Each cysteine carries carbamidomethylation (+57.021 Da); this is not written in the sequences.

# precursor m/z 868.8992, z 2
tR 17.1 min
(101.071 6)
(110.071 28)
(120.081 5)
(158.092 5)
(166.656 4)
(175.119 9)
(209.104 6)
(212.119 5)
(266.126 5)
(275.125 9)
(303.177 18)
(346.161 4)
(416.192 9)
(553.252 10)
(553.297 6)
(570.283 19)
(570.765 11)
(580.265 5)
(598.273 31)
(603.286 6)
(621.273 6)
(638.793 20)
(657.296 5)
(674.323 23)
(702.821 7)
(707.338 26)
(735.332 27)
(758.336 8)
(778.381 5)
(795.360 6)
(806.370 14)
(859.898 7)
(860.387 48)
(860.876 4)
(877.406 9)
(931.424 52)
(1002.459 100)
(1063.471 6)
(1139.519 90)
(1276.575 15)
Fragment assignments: Imm-Q 101.071, Imm-H 110.071, Imm-F 120.081, y(1)-NH3 158.092, y(1) 175.119, internal AH 209.104, internal GAH 266.126, internal HH 275.125, y(3) 303.177, internal AHH 346.161, b(6)-H2O 580.265, b(6) 598.273, y(6) 603.286, y(13)^2 638.793, y(7)-NH3 657.296, y(7) 674.323, y(15)^2 702.821, a(7) 707.338, b(7) 735.332, y(16)-NH3^2 758.336, y(17)^2 795.360, b(8) 806.370, prec-H2O^2 859.898, y(9) 860.387, b(9) 877.406, y(10) 931.424, y(11) 1002.459, b(11) 1063.471, y(12) 1139.519, y(13) 1276.575
Match: FGQGAHHAAGQ[Deamidated]AGNEAGR (confidence 99%)
Molecular formula: C71H105N27O25 | Precursor error: +3.7 ppm | Explained intensity: 88% | Cleavages seen: 11 of 17 | Measured neutral mass: 1735.784 Da

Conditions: Species of origin: Homo sapiens. Conditions of this sample: clinical group: histologically normal; time: adult; material: esophagus; extract: basic reversed-phase peptide fractionation; method: basic reversed-phase fractionation, LTQ Orbitrap Velos; fraction: 11. Digested with trypsin. Ions fragmented via HCD.